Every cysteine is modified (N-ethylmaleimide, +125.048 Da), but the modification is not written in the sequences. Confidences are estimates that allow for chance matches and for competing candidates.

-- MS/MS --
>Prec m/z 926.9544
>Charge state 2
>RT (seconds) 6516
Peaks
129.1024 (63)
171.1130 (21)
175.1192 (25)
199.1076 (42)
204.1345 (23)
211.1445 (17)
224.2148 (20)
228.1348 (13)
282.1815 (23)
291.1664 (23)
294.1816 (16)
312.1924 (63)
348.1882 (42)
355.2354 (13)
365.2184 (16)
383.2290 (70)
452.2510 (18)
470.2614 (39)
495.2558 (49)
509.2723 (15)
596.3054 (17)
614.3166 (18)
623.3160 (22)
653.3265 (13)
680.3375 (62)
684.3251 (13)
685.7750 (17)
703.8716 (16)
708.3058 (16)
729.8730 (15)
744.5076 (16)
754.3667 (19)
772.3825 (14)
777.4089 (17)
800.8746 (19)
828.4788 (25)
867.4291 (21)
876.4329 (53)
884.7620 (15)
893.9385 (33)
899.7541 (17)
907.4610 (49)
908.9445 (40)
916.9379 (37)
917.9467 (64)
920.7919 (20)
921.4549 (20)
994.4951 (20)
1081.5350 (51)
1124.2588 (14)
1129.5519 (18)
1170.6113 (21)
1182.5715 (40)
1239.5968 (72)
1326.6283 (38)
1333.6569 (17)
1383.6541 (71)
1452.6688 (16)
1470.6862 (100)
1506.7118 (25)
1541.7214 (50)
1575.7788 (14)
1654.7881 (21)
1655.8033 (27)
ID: TPLASGSGTSSGGLGGAFGSGK
Estimated probability: 0.99
Calculated monoisotopic mass: 1851.8963 Da | Error: -1.1 ppm | Explained intensity: 72% | Cleavages seen: 17 of 21 | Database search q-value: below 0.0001 | Species: Drosophila melanogaster | Observed mass: 1851.894 Da | Order not shown by the fragments: G12-L14, G16-A17, G21-K22
Matched peaks:
204.1345,y2
291.1664,y3
348.1882,y4
495.2558,y5
623.3160,y7
680.3375,y8
907.4610,y11
994.4951,y12
1081.5350,y13
1182.5715,y14
1239.5968,y15
1326.6283,y16
1383.6541,y17
1470.6862,y18
1541.7214,y19
876.4329,y21++
199.1076,b2
312.1924,b3
383.2290,b4
470.2614,b5
614.3166,b7
772.3825,b9
129.1024,y1-H2O
1452.6688,y18-H2O
867.4291,y21-H2O++
294.1816,b3-H2O
365.2184,b4-H2O
452.2510,b5-H2O
509.2723,b6-H2O
596.3054,b7-H2O
653.3265,b8-H2O
754.3667,b9-H2O
171.1130,a2
355.2354,a4
917.9467,precursor-H2O++
211.1445,internal-PL
228.1348,internal-GGL
282.1815,internal-PLA

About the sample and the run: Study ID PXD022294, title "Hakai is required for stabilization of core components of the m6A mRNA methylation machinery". This one is from Drosophila melanogaster. Experimental condition: strain: S2R+; material: cells; genotype: control knockdown (lacZ dsRNA). The proteins underwent trypsin digestion. Fragmentation: HCD; instrument: Q Exactive Plus.